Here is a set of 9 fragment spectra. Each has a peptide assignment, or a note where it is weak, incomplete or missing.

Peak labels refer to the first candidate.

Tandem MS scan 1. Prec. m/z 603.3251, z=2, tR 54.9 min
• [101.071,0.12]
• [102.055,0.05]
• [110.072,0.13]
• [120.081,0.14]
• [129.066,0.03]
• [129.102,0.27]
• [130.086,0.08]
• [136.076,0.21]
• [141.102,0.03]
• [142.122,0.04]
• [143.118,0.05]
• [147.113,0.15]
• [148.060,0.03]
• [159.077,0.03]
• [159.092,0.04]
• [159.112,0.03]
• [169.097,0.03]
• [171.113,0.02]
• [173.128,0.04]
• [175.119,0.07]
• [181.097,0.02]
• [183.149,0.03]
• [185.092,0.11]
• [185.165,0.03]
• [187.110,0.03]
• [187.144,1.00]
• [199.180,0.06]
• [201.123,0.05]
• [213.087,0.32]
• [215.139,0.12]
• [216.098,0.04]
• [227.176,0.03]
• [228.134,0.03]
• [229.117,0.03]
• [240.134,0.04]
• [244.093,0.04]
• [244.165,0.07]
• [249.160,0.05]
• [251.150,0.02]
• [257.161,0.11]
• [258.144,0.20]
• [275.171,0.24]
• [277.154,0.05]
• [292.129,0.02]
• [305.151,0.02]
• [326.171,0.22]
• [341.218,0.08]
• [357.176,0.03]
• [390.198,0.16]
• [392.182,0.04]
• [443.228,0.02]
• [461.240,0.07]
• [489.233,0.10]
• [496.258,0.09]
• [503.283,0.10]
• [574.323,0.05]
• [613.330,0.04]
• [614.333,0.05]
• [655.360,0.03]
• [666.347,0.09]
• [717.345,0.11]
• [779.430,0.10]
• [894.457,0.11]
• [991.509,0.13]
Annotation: 147.113 [y1], 244.165 [y2], 258.144 [b2], 129.102 [y1-H2O], 130.086 [y1-NH3], 240.134 [b2-H2O], 717.345 [b6-NH3], 102.055 [imm. E], 120.081 [imm. F]
Call: KEDFTLDLPK, probability 0.30

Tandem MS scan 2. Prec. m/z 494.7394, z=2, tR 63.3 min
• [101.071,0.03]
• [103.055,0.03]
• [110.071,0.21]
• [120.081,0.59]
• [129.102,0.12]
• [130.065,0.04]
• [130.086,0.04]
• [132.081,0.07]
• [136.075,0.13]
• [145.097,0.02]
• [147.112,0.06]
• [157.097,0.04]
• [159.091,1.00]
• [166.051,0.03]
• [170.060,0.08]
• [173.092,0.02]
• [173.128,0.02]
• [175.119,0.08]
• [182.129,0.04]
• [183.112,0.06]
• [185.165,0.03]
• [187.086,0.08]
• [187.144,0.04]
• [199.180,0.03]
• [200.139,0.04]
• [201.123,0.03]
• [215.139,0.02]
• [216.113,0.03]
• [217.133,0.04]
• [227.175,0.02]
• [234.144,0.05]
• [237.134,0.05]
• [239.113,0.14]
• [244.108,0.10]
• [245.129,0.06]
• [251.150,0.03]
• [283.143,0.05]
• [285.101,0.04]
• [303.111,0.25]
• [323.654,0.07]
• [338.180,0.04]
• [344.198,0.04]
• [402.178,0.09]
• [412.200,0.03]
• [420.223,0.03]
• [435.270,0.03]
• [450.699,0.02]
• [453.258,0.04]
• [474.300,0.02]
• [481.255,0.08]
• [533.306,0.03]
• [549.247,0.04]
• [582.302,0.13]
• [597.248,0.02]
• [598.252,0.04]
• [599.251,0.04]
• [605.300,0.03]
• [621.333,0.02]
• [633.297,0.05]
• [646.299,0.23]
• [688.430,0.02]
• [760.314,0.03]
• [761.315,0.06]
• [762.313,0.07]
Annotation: none
Call: unidentified

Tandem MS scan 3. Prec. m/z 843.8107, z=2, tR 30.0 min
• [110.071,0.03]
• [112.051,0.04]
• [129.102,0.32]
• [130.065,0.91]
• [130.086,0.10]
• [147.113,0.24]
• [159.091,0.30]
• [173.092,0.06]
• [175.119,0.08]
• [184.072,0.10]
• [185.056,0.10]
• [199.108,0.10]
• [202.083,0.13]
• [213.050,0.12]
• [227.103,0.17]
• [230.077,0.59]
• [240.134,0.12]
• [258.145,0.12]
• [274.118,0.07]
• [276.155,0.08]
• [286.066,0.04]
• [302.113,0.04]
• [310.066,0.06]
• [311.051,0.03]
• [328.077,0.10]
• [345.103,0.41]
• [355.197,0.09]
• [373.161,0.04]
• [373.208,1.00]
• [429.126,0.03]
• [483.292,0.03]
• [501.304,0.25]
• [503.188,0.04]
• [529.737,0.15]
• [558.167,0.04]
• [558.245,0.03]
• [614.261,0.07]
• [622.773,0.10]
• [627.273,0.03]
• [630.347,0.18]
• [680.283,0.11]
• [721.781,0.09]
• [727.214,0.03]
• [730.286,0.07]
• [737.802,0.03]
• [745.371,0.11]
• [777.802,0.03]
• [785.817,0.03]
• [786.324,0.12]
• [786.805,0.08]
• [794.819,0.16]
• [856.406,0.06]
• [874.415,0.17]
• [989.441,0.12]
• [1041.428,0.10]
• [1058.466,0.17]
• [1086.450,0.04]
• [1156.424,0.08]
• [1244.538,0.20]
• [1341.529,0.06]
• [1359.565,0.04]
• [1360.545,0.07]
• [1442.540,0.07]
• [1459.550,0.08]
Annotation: none
Call: no peptide assigned

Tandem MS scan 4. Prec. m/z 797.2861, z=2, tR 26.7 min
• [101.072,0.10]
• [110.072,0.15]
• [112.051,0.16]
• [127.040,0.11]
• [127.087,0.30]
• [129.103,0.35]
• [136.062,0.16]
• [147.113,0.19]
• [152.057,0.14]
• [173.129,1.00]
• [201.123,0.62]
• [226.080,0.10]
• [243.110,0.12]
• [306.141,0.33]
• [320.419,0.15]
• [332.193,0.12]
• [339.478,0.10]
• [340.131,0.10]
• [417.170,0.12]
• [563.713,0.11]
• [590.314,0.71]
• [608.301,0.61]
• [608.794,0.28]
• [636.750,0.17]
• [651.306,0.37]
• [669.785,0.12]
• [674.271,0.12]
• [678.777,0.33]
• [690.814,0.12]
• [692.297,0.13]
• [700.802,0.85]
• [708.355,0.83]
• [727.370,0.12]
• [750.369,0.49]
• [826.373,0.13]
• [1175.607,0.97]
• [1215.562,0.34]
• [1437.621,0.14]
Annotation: none
Call: no peptide assigned

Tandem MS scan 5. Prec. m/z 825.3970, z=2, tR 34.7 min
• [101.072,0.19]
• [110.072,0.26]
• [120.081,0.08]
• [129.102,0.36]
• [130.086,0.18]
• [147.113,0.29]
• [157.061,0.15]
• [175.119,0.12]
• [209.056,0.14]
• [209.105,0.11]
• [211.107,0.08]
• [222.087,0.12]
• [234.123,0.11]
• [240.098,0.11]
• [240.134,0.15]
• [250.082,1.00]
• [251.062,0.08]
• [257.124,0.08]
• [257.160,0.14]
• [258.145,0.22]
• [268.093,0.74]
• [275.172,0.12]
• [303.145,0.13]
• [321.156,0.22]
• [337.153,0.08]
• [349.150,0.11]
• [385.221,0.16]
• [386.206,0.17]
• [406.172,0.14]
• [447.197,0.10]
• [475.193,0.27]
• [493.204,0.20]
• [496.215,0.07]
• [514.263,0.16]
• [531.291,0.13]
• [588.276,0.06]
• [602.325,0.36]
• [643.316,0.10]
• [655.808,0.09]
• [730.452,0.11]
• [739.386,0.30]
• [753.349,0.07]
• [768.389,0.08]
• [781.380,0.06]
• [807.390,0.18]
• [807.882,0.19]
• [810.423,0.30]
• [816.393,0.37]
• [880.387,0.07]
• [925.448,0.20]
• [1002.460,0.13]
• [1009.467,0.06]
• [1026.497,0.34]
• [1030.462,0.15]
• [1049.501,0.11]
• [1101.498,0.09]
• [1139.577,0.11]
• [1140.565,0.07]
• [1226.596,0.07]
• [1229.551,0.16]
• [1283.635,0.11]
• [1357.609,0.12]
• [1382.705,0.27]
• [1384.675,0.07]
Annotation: none
Call: no peptide assigned

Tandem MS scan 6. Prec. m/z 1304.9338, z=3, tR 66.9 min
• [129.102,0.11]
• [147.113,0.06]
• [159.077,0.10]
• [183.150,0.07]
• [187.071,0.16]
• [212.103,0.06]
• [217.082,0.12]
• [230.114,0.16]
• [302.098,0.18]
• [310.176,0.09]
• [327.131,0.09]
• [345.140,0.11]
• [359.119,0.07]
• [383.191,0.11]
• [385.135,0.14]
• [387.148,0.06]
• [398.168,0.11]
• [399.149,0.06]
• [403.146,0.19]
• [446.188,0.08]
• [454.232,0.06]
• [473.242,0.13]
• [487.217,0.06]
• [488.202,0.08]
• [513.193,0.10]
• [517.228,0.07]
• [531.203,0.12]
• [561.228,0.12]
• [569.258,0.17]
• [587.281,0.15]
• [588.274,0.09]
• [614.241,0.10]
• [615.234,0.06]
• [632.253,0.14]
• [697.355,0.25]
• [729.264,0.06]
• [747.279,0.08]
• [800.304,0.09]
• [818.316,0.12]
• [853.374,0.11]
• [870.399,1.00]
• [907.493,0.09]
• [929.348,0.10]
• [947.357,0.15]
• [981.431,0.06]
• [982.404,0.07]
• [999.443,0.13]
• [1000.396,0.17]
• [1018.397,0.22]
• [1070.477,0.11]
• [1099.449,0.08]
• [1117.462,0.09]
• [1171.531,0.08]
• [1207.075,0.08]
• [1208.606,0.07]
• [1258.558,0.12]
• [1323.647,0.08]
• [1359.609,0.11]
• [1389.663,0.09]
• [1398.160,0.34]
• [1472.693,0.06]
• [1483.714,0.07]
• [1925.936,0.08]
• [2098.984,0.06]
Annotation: none
Call: unknown

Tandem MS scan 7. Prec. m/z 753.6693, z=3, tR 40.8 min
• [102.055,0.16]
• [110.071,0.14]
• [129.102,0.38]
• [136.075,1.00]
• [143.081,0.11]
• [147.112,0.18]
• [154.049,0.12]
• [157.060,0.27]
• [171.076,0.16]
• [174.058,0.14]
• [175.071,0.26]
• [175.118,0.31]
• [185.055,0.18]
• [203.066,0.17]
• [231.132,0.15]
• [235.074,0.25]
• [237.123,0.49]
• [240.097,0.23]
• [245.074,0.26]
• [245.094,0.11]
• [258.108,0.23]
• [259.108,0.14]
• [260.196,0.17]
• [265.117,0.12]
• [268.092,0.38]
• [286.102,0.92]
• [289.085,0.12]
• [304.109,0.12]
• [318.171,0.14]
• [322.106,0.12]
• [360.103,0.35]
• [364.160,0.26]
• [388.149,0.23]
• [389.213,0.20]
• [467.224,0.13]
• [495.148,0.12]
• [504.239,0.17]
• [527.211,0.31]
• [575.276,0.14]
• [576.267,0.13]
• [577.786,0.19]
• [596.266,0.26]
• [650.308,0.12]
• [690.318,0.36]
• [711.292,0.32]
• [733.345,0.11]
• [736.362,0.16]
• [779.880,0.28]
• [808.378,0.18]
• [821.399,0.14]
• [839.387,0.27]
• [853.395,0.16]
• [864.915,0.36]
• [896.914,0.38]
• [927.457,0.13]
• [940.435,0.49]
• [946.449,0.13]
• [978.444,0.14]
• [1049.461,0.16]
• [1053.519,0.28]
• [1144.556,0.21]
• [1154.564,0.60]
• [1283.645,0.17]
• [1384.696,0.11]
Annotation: none
Call: none found

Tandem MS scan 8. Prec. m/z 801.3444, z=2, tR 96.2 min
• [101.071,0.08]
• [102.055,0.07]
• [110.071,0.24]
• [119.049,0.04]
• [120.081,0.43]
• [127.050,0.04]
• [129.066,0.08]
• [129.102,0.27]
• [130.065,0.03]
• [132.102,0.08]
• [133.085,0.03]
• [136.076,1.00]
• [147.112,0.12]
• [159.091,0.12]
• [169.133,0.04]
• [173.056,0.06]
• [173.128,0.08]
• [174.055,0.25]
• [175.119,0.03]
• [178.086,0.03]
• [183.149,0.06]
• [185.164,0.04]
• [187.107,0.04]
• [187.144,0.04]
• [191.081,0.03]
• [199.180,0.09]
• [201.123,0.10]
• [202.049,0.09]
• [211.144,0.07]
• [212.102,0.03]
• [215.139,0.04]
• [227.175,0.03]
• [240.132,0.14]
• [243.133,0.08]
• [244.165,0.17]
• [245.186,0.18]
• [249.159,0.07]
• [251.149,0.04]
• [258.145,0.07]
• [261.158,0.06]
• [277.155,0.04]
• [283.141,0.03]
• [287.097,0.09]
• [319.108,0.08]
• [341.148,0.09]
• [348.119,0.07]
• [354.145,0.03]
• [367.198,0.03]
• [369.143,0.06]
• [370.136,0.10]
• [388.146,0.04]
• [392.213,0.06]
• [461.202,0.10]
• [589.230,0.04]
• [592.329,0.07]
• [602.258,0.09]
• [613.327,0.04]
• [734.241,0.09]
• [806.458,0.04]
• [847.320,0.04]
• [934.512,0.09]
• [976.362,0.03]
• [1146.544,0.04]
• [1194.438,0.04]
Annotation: none
Call: unidentified

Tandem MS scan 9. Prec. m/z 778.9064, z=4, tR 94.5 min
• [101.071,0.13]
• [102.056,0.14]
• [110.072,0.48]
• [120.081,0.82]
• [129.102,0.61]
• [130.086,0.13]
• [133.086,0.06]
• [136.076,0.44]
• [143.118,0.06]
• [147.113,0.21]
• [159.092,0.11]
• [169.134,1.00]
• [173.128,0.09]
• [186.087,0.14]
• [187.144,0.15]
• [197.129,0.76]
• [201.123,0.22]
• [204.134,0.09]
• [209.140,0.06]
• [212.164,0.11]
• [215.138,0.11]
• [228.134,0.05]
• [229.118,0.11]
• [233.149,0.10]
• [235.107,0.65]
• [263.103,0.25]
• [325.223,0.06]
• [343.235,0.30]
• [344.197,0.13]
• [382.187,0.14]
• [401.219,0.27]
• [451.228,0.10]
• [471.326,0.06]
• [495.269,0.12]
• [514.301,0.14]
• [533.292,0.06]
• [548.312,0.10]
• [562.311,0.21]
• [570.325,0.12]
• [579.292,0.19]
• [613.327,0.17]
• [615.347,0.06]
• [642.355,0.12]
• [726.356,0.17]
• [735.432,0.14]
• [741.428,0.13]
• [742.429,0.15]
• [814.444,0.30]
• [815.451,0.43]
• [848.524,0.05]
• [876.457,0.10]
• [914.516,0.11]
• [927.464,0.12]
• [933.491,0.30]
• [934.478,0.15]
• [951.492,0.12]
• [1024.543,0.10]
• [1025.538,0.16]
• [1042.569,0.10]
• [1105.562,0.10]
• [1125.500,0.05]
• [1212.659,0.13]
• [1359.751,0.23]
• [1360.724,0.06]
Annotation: none
Call: unknown

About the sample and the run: organism=Drosophila melanogaster. Protease: trypsin. Note that the data were acquired on Q Exactive with HCD fragmentation.